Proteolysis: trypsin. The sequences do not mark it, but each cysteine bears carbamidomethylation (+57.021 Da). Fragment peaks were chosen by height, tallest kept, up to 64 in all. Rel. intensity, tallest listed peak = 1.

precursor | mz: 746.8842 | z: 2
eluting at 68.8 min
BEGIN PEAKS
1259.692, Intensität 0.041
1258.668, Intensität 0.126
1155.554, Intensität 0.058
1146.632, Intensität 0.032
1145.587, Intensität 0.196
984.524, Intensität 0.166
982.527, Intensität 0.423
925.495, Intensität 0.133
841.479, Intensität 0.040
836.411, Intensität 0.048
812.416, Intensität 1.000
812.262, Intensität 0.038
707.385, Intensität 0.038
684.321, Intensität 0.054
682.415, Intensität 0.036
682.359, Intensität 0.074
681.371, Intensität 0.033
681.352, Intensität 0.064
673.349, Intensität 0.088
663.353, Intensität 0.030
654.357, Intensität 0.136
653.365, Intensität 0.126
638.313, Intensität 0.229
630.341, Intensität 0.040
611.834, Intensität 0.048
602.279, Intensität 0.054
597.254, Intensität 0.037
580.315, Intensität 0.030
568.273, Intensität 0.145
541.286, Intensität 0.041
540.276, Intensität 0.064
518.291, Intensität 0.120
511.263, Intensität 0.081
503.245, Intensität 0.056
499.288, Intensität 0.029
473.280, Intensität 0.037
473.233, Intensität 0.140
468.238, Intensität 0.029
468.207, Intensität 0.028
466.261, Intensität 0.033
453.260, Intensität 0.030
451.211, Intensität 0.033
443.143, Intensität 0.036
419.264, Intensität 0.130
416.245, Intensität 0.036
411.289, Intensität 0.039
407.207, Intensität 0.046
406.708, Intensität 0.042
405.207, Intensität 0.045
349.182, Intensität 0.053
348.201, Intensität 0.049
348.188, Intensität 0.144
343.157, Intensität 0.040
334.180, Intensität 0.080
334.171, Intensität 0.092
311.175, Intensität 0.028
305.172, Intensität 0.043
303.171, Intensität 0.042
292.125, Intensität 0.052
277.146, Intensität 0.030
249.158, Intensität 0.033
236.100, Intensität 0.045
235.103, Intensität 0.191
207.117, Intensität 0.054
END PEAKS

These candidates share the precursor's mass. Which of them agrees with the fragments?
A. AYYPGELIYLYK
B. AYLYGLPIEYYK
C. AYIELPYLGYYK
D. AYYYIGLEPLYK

Select B (AYLYGLPIEYYK).

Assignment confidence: secure
Peak labels:
b2: 235.103
b3: 348.188
y6++: 406.708
y3: 473.233
internal PIEY: 503.245
b4: 511.263
a5: 540.276
b5: 568.273
y4: 602.279
a6: 653.365
b6-H2O: 663.353
b6: 681.352
y6: 812.416
y7: 925.495
y8: 982.527
y9: 1145.587
y10: 1258.668